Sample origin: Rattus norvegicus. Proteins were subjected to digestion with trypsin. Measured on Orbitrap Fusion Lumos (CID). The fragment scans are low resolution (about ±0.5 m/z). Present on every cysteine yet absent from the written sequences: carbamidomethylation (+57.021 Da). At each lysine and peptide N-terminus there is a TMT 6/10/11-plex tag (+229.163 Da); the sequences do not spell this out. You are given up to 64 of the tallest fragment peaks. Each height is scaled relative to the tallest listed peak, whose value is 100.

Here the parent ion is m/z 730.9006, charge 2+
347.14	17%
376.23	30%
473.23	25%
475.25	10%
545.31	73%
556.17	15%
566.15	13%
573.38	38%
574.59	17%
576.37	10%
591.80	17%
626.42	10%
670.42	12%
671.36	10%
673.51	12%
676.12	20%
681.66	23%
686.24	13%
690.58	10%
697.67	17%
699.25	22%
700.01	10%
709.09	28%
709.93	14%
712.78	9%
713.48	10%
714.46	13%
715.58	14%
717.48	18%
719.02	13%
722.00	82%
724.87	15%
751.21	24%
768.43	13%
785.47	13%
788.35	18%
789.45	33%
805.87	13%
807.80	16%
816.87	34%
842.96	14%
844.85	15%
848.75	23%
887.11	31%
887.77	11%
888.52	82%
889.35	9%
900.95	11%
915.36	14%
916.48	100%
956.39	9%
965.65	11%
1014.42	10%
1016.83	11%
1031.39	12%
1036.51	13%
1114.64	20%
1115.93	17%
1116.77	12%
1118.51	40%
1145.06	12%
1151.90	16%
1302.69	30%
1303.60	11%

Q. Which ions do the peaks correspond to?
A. y3+ +TAR (347.14), y5+ +PE (573.38), y7+ +LV (785.47), y8+ +M (916.48), y9+ +D (1031.39), y10+ +S (1118.51), b3+ +LSD (545.31), b5+ +ML (789.45), b6+ +V (888.52), b8+ +PE (1114.64), y7-NH3+ (768.43), prec-H2O++ (722.00), b6+ iso1 (889.35)

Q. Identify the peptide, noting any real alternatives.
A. LSDMLVPETAR - secure

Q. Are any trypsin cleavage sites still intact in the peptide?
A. None were missed.

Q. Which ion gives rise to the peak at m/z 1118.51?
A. Ion y10+ is the peak at m/z 1118.51: the last 10 residues (SDMLVPETAR), charge 1+.

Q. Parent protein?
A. LanC like glutathione S-transferase 2 (Lancl2, A0ABK0LJ32), residues 492 to 502.

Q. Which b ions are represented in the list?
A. b3, b5, b6 and b8.